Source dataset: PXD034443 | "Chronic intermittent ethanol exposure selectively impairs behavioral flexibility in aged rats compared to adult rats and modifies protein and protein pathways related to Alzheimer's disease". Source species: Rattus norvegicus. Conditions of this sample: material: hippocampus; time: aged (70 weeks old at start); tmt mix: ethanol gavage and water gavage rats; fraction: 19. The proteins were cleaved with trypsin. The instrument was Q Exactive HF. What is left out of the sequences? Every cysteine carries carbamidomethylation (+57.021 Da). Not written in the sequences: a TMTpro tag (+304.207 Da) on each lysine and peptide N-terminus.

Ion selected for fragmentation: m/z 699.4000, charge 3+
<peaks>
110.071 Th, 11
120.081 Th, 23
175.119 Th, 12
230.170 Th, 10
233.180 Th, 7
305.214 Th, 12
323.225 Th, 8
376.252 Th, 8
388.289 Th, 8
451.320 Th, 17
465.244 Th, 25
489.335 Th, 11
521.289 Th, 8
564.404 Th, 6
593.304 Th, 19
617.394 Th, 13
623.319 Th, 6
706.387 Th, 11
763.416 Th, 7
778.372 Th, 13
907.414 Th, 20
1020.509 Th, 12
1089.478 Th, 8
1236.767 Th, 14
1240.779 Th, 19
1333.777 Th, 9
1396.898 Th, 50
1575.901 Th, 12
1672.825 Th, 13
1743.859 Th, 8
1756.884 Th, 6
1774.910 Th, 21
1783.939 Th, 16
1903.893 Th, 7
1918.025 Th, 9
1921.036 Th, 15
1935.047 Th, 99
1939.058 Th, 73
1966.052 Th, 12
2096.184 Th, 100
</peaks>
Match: TDLEQEVEQLKR (very likely, 90%)
PTMs: only the fixed ones; Formula: C78[13C]14H156N20[15N]4O30; Calculated mass: 2095.1770 Da; Bonds covered: 4 of 11; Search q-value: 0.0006; Residues whose order the peaks leave open: T1-D2, L3-E4, Q5-E6, V7-K11
Peak identities: 2096.184 (precursor), 175.119 (y1), 1020.509 (b6), 305.214 (cleaved tag), 1575.901 (y10), 1333.777 (y8), 521.289 (b2), 763.416 (b4)